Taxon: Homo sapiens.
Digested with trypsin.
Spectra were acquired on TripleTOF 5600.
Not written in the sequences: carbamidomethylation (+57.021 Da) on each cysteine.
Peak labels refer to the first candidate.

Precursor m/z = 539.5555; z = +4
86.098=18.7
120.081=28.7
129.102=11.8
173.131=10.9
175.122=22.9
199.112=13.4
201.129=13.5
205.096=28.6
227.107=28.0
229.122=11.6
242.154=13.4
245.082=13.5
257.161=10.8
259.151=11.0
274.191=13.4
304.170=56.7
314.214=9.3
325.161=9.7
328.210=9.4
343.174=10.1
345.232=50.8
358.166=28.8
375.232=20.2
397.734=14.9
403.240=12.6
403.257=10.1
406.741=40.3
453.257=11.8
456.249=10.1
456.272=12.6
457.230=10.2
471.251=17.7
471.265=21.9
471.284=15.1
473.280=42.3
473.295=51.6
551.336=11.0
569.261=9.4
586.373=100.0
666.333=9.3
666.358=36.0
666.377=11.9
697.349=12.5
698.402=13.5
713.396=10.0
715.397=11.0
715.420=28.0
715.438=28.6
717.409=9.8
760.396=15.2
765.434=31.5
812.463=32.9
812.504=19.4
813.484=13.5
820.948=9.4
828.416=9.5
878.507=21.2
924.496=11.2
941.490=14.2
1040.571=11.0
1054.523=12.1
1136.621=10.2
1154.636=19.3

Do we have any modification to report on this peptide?
Nope.

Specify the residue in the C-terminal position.
R, arginine.

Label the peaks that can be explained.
{"y1": 175.122, "y2": 274.191, "y3": 345.232, "y4": 473.280, "y5": 586.373, "y6": 715.420, "y7": 812.463, "y7++": 406.741, "y11": 1154.636, "y13++": 698.402, "b2": 205.096, "b3": 304.170, "b4": 403.240, "b7": 760.396, "b18++": 941.490, "y2-NH3": 257.161, "y7-H2O++": 397.734, "y11-H2O": 1136.621, "PE-CO internal": 199.112, "PE internal": 227.107, "LD internal": 229.122, "LQ internal": 242.154, "DE internal": 245.082, "LDE internal": 358.166, "LDEI internal": 471.251, "PSSAPE internal": 569.261, "immonium L/I": 86.098, "immonium F": 120.081}

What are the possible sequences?
FGVVLDEIKPSSAPELQAVR [very strong, 99%]

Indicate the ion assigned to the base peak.
The ion observed at m/z 586.373 is y5. It represents the last 5 residues (LQAVR), charge 1+.